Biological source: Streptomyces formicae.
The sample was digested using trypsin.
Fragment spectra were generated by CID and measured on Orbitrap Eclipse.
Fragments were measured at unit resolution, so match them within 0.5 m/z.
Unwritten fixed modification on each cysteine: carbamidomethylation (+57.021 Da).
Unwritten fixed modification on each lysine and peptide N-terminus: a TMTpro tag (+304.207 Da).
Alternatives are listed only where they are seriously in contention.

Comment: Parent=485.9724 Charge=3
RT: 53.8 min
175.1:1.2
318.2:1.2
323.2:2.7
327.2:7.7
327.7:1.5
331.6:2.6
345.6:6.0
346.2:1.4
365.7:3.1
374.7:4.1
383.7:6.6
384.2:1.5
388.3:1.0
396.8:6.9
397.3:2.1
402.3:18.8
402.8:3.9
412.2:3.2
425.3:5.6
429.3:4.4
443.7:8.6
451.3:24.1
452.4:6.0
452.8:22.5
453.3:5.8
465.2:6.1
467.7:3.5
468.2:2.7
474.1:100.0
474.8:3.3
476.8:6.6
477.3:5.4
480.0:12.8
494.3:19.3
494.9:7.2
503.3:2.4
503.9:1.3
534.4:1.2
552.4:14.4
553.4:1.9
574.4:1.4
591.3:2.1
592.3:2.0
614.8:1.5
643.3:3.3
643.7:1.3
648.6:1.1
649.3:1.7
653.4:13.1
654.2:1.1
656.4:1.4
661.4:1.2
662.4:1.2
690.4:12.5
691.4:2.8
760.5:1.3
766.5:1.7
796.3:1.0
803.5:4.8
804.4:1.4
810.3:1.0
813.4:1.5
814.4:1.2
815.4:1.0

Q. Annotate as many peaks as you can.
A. 451.3: y1; 552.4: y2; 653.4: y3; 327.2: y3(2+); 383.7: y4(2+); 591.3: b3; 690.4: b4; 803.5: b5; 402.3: b5(2+); 503.3: b7(2+); 443.7: b6-H2O(2+); 494.3: b7-H2O(2+); 452.8: b6(2+) or y6-H2O(2+); 480.0: p-H2O(3+); 452.4: y1+i; 553.4: y2+i; 691.4: b4+i; 804.4: b5+i

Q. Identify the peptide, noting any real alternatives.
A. TQGVITTK - 0.99

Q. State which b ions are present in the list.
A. b3, b4, b5 and b7.

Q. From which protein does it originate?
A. 4-hydroxy-tetrahydrodipicolinate synthase (dapA, A0A291QGG1), residues 253 to 260.